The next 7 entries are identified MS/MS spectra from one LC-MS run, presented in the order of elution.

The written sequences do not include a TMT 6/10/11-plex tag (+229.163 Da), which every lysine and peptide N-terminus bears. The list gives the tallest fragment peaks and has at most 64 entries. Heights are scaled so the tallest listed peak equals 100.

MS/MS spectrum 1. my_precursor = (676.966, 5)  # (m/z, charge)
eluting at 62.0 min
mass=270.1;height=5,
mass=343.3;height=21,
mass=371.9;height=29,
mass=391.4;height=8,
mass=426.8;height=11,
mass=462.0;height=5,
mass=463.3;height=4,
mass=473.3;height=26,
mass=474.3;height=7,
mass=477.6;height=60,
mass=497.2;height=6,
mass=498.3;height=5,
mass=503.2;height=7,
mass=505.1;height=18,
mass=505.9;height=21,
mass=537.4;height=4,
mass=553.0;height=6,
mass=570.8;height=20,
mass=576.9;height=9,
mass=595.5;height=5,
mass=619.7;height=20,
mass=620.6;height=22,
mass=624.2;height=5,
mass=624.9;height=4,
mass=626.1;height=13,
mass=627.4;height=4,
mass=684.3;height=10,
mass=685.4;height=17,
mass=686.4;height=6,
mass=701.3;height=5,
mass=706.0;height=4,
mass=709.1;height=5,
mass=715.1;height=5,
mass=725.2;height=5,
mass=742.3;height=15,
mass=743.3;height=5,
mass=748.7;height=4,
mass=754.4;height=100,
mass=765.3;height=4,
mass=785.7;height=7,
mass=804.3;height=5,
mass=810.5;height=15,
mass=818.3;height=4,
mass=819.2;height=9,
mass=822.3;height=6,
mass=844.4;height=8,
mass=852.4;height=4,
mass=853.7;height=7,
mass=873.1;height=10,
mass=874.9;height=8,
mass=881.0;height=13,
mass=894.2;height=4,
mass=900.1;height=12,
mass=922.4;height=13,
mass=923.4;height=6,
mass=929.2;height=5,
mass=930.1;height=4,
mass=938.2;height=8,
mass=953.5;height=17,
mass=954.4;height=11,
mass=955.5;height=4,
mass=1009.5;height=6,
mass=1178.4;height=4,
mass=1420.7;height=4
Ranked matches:
1. AGVLGGPATPASGPGPASAEPAVTEPGLGPDPK (prob. 90%)
Precursor neutral mass: 3379.794 Da; Order taken from the database: A1-G5, P7-A8, P10-E20, P21-V23, T24-E25, P26-L28, P30-D31, P32-K33
Explained peaks: 343.3 [y4^2+]; 371.9 [y5^2+]; 426.8 [b8^2+]; 473.3 [y2]; 474.3 [y2 isotope]; 477.6 [b9^2+]; 505.1 [y8^2+]; 620.6 [y10^2+]; 627.4 [b5]; 684.3 [b6]; 685.4 [y4]; 686.4 [y4 isotope]; 742.3 [y5]; 743.3 [y5 isotope]; 754.4 [y13^2+]; 852.4 [b8]; 938.2 [b20^2+]; 953.5 [b9]; 954.4 [b9 isotope]; 1009.5 [y8]

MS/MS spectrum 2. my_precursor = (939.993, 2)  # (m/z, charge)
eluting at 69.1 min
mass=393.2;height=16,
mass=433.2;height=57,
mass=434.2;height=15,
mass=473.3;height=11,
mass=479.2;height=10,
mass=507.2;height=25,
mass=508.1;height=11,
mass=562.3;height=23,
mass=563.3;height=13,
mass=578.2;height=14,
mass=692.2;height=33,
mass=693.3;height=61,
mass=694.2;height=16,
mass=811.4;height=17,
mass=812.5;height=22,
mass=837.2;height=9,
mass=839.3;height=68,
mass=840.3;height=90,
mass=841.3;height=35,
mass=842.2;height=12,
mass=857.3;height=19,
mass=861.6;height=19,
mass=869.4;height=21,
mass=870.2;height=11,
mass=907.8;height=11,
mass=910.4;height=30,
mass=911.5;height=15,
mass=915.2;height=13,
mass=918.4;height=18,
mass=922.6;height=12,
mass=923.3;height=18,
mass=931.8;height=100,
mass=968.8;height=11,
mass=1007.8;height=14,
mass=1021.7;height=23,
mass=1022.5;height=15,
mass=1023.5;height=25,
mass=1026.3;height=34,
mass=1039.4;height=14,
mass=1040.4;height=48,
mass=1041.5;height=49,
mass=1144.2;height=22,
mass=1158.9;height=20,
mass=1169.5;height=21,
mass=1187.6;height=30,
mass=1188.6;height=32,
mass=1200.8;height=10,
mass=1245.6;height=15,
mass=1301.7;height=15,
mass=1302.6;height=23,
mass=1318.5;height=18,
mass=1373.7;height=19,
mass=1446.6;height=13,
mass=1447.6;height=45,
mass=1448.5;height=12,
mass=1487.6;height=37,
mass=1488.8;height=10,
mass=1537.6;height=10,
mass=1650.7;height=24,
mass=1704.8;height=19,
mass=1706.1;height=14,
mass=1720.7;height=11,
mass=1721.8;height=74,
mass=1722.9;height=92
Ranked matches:
1. YNANFVTFMEGK (prob. 99%)
Precursor neutral mass: 1877.971 Da; Order taken from the database: V6-T7, G11-K12
Explained peaks: 393.2 [b1]; 433.2 [y2]; 434.2 [y2 isotope]; 479.2 [a2]; 507.2 [b2]; 508.1 [b2 isotope]; 562.3 [y3]; 578.2 [b3]; 692.2 [b4]; 693.3 [y4]; 694.2 [y4 isotope]; 811.4 [a5]; 839.3 [b5]; 840.3 [y5]; 841.3 [y5 isotope]; 910.4 [a6]; 931.8 [parent-NH3^2+]; 1022.5 [y7-H2O or b7-NH3]; 1023.5 [y7-NH3]; 1039.4 [b7]; 1040.4 [y7]; 1169.5 [b8-NH3 or y8-H2O]; 1187.6 [y8]; 1301.7 [y9]; 1446.6 [b10]

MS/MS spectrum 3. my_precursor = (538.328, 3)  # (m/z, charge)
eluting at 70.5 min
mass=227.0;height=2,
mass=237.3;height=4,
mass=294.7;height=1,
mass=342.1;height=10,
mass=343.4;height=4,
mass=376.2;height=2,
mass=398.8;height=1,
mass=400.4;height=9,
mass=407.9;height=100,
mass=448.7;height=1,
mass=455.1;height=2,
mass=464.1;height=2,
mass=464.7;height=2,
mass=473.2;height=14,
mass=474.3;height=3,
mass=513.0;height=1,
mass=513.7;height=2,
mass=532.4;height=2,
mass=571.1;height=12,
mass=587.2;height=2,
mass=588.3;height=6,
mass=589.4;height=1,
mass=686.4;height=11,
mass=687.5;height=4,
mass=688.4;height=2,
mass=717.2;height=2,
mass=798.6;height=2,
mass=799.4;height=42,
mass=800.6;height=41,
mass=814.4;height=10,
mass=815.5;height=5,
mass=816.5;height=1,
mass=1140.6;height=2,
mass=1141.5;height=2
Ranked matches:
1. IIMVLPEDPK (prob. 99%)
Precursor neutral mass: 1611.962 Da; Order taken from the database: I2-M3
Explained peaks: 237.3 [y2^2+]; 343.4 [b1]; 376.2 [y1]; 400.4 [b5^2+]; 407.9 [y5^2+]; 473.2 [y2]; 474.3 [y2 isotope]; 532.4 [parent-H2O^3+]; 571.1 [y3-NH3 or b8^2+]; 587.2 [b3]; 588.3 [y3]; 589.4 [y3 isotope]; 686.4 [b4]; 687.5 [b4 isotope]; 717.2 [y4]; 799.4 [b5]; 814.4 [y5]; 815.5 [y5 isotope]; 1140.6 [b8]

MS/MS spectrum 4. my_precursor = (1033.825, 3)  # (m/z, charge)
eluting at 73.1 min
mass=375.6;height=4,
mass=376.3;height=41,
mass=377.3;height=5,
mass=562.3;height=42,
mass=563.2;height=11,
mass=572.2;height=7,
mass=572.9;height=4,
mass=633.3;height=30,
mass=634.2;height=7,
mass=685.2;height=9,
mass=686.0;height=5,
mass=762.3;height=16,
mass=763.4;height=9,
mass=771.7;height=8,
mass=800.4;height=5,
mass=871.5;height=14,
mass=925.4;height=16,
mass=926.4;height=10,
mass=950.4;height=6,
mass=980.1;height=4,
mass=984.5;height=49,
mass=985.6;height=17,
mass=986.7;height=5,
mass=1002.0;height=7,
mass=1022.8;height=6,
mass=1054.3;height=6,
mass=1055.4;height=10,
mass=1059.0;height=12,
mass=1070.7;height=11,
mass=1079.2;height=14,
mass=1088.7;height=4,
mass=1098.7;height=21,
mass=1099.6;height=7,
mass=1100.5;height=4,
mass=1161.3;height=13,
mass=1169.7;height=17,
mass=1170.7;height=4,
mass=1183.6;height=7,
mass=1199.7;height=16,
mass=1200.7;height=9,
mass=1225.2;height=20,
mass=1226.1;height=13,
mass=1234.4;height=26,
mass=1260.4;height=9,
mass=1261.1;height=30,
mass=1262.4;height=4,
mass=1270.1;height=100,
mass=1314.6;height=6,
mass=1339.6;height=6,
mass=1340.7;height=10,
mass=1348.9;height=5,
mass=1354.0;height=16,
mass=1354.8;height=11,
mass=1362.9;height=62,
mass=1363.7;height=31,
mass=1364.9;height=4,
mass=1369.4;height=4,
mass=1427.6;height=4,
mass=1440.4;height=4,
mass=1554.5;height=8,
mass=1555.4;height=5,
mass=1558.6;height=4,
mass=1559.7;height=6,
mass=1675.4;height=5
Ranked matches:
1. SLAALDALNTDDENDEEEYEAWK (prob. 99%)
Precursor neutral mass: 3098.453 Da; Order taken from the database: S1-A4, D12-E13, D15-E16
Explained peaks: 376.3 [y1]; 377.3 [y1 isotope]; 562.3 [y2]; 563.2 [y2 isotope]; 572.2 [b4]; 633.3 [y3]; 634.2 [y3 isotope]; 685.2 [b5]; 686.0 [b5 isotope]; 762.3 [y4]; 763.4 [y4 isotope]; 800.4 [b6]; 871.5 [b7]; 925.4 [y5]; 926.4 [y5 isotope]; 984.5 [b8]; 985.6 [b8 isotope]; 1070.7 [a9]; 1079.2 [b18-H2O^2+]; 1098.7 [b9]; 1099.6 [b9 isotope]; 1169.7 [b19^2+]; 1183.6 [y7]; 1199.7 [b10]; 1200.7 [b10 isotope]; 1225.2 [b20-H2O^2+]; 1234.4 [b20^2+]; 1260.4 [b21-H2O^2+]; 1314.6 [b11]; 1362.9 [b22^2+]; 1427.6 [y9]; 1558.6 [b13]

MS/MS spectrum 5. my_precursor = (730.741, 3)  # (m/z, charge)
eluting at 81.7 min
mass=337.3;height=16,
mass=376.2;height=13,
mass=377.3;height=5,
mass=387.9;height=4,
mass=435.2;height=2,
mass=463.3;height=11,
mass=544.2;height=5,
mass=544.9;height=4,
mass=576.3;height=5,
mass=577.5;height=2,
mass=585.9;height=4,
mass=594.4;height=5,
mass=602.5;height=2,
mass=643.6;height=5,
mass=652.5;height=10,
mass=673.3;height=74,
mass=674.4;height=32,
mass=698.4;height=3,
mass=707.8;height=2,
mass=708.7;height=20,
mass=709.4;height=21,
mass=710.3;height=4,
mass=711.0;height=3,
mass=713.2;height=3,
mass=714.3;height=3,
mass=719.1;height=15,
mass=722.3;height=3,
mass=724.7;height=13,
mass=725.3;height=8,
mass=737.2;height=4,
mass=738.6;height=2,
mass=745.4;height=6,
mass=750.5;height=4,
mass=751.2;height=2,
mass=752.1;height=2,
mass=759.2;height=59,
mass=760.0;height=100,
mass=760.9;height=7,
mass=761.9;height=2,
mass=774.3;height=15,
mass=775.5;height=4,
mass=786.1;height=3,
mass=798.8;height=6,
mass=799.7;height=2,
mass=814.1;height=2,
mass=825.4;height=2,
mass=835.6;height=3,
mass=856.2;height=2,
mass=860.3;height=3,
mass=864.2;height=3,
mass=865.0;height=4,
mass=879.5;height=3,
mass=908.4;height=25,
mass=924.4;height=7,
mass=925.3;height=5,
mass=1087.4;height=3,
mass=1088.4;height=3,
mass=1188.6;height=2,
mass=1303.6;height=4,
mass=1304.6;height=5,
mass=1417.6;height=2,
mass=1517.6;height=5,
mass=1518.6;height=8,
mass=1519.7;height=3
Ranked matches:
1. FYVADVYTDLTPLSK (prob. 99%)
Precursor neutral mass: 2189.201 Da; Order taken from the database: F1-D5
Explained peaks: 337.3 [y4^2+]; 376.2 [y1]; 387.9 [y5^2+]; 463.3 [y2]; 576.3 [y3]; 577.5 [y3 isotope]; 652.5 [b9^2+]; 673.3 [y4]; 674.4 [y4 isotope]; 708.7 [b10^2+]; 724.7 [parent-H2O^3+]; 750.5 [b11-H2O^2+]; 759.2 [b11^2+]; 774.3 [y5]; 775.5 [y5 isotope]; 798.8 [b12-H2O^2+]; 825.4 [b5]; 908.4 [b14^2+]; 924.4 [b6]; 1087.4 [b7]; 1088.4 [b7 isotope]; 1188.6 [b8]; 1303.6 [b9]; 1517.6 [b11]

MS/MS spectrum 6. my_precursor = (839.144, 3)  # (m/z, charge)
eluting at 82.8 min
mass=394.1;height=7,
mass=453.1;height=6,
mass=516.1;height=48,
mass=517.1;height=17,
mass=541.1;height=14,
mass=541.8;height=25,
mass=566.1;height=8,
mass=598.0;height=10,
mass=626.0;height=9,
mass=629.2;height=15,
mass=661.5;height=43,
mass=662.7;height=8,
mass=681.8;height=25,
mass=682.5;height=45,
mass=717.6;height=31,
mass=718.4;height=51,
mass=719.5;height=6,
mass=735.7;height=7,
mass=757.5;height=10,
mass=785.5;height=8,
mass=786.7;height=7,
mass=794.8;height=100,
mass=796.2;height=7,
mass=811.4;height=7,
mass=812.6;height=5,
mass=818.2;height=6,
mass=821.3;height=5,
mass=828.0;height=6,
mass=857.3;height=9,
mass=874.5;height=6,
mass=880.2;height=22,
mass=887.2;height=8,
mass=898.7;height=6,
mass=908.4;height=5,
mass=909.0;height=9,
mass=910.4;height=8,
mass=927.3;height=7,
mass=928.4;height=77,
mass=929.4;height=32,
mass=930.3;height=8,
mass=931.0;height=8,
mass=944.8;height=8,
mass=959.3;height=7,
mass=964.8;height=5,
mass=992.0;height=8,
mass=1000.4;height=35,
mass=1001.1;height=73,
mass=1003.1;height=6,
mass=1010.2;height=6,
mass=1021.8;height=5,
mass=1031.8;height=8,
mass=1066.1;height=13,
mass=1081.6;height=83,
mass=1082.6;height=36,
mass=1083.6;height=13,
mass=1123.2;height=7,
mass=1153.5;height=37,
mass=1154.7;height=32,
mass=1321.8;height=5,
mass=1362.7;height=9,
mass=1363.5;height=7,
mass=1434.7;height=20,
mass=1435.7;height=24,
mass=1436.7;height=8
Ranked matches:
1. ALLQDSAPQPALPQVQIPFPR (prob. 90%)
Precursor neutral mass: 2514.410 Da; Order taken from the database: A1-Q4, D5-S6, P8-Q9, P13-V15, P18-R21
Explained peaks: 516.1 [y4]; 517.1 [y4 isotope]; 541.1 [y9^2+]; 598.0 [y10^2+]; 626.0 [b10^2+]; 629.2 [y5]; 661.5 [b11^2+]; 681.8 [y12^2+]; 718.4 [b12^2+]; 757.5 [y6 or b13-H2O^2+]; 794.8 [y14^2+]; 857.3 [b6]; 880.2 [b15^2+]; 910.4 [b7-H2O]; 928.4 [b7]; 929.4 [b7 isotope]; 931.0 [y17^2+]; 992.0 [b17-H2O^2+ or b17-NH3^2+]; 1000.4 [b17^2+]; 1081.6 [y9]; 1082.6 [y9 isotope]; 1153.5 [b9]; 1154.7 [b9 isotope]; 1321.8 [b11]; 1362.7 [y12]; 1363.5 [y12 isotope]; 1434.7 [b12]

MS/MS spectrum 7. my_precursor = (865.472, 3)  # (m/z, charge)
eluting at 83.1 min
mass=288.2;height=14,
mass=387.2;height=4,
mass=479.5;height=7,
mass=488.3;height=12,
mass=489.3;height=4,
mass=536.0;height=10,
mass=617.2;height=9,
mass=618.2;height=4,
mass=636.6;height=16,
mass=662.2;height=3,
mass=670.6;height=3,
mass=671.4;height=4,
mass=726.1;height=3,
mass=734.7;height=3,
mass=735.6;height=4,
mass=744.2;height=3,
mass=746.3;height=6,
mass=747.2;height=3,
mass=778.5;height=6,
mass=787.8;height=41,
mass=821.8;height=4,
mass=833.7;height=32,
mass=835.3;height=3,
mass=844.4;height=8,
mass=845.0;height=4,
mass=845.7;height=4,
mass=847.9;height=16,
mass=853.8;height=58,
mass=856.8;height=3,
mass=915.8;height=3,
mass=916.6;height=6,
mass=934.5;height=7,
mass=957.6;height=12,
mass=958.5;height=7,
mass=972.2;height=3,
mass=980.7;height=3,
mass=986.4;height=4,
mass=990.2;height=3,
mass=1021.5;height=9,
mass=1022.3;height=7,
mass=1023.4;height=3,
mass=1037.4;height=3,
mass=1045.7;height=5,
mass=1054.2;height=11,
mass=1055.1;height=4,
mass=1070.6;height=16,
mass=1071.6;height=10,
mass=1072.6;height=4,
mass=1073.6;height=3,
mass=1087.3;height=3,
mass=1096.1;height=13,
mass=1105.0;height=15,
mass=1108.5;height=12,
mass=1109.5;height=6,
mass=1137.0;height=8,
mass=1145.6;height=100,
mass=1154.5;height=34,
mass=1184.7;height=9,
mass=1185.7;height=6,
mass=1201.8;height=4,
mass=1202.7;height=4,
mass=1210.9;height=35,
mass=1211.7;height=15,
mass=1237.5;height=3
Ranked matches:
1. SILTSLLLNSSQSSTSEETVLR (prob. 99%)
Precursor neutral mass: 2593.394 Da; Order taken from the database: S1-L6, S11-Q12, T15-S16
Explained peaks: 288.2 [y2]; 387.2 [y3]; 488.3 [y4]; 489.3 [y4 isotope]; 536.0 [b8^2+]; 617.2 [y5]; 618.2 [y5 isotope]; 636.6 [b10^2+]; 662.2 [y12^2+]; 746.3 [y6]; 747.2 [y6 isotope]; 787.8 [b13^2+]; 844.4 [b6]; 934.5 [y8]; 957.6 [b7]; 958.5 [b7 isotope]; 1021.5 [y9]; 1022.3 [y9 isotope]; 1054.2 [b18^2+]; 1070.6 [b8]; 1071.6 [b8 isotope]; 1096.1 [b19-H2O^2+ or b19-NH3^2+]; 1105.0 [b19^2+]; 1108.5 [y10]; 1109.5 [y10 isotope]; 1154.5 [b20^2+]; 1184.7 [b9]; 1185.7 [b9 isotope]; 1210.9 [b21^2+]

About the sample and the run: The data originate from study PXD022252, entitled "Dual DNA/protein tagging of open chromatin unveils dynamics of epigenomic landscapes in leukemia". Derived from Homo sapiens. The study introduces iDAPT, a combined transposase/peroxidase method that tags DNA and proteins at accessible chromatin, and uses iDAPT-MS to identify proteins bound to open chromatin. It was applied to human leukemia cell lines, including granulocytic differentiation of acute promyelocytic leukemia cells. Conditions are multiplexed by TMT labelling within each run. Sample details: material: nuclear lysate; extract: streptavidin enrichment of biotin-tagged chromatin proteins. The protease here was trypsin. Fragment spectra were generated by CID and measured on LTQ Orbitrap. Fragment tolerance: 0.5 m/z.